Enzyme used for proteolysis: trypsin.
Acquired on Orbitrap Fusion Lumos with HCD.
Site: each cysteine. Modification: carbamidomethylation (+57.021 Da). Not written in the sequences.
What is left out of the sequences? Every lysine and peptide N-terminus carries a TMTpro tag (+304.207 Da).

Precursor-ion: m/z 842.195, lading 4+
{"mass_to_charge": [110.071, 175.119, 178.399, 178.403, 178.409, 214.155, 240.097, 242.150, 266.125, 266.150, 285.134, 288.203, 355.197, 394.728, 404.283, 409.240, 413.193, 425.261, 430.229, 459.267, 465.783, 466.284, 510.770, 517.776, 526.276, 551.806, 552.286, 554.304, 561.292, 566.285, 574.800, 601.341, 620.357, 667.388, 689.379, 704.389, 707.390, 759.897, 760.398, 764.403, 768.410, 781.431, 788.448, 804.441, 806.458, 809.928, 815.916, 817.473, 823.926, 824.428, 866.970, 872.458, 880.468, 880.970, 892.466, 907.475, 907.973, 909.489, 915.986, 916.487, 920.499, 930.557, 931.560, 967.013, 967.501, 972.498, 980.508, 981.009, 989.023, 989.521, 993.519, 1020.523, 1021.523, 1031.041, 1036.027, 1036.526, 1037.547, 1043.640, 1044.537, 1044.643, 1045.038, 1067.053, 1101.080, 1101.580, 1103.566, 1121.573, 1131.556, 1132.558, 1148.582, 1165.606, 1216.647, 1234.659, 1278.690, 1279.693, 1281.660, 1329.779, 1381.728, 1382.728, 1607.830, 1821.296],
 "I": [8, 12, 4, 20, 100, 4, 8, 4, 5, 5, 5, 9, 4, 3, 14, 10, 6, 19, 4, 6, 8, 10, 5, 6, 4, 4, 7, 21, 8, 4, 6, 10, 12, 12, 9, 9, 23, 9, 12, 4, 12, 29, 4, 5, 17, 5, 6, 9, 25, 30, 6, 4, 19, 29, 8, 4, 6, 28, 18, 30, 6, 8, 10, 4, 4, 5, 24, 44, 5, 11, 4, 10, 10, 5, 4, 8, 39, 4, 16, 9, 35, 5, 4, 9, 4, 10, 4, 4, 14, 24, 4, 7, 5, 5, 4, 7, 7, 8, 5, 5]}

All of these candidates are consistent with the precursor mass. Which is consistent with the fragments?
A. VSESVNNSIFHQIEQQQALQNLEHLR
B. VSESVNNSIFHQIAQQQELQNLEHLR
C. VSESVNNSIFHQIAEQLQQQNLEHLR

(C)

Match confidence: 99%
Fragment annotation: 110.071 (immonium H) | 175.119 (y1+) | 214.155 (int(QI-CO)) | 242.150 (int(QI)) | 266.125 (int(HQ)) | 285.134 (int(FH)) | 288.203 (y2+) | 404.283 (b1+) | 413.193 (int(FHQ)) | 425.261 (y3+) | 526.276 (int(IFHQ)) | 554.304 (y4+) | 620.357 (b3+) | 667.388 (y5+) | 689.379 (b4-H2O+) | 707.390 (b4+) | 759.897 (b11++) | 760.398 (b11++ M+1) | 764.403 (y6-NH3+) | 781.431 (y6+) | 788.448 (b5-H2O+) | 806.458 (b5+) | 823.926 (b12++) | 824.428 (b12++ M+1) | 880.468 (b13++) | 880.970 (b13++ M+1) | 892.466 (y7-NH3+) | 907.475 (b14-NH3++) | 907.973 (b14-NH3++ M+1) | 909.489 (y7+) | 915.986 (b14++) | 916.487 (b14++ M+1) | 920.499 (b6+) | 980.508 (b15++) | 981.009 (b15++ M+1) | 1020.523 (y8-NH3+) | 1021.523 (y8-NH3+ M+1) | 1036.027 (b16-NH3++) | 1036.526 (b16-NH3++ M+1) | 1037.547 (y8+) | 1044.537 (b16++) | 1045.038 (b16++ M+1) | 1101.080 (b17++) | 1101.580 (b17++ M+1) | 1103.566 (b8-H2O+) | 1121.573 (b8+) | 1148.582 (y9-NH3+) | 1165.606 (y9+) | 1216.647 (b9-H2O+) | 1234.659 (b9+) | 1278.690 (y10+) | 1279.693 (y10+ M+1) | 1381.728 (b10+) | 1382.728 (b10+ M+1)